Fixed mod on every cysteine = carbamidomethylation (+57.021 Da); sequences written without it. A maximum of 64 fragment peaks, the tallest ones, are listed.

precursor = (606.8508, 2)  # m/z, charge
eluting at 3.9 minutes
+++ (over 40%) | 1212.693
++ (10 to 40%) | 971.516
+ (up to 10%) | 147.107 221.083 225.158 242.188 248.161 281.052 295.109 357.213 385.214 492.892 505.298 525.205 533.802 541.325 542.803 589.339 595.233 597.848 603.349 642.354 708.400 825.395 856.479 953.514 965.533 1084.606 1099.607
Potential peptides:
1. IKDITHKETK [0.99]
Modifications: none | Calculated monoisotopic mass: 1211.6874 Da | Precursor error: -0.3 ppm | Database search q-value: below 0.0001 | Order not shown by the fragments: I4-T5, K7-E8
Interpreted peaks: 225.16 is b2-NH3 | 242.19 is b2 | 248.16 is y2 | 357.21 is b3 | 505.30 is y4 | 533.80 is b9++ | 597.85 is precursor-H2O++ | 642.35 is y5 | 708.40 is b6 | 856.48 is y7 | 953.51 is y8-H2O | 965.53 is b8 | 971.52 is y8 | 1099.61 is y9 | 1212.69 is precursor

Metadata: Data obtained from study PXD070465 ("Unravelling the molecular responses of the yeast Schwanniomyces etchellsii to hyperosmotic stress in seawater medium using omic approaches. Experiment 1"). Conditions of this sample: organism: Schwanniomyces etchellsii; strain: CECT 11406; material: yeast cells. Enzymatic digestion was performed using trypsin. Instrument for these spectra: TripleTOF 6600+.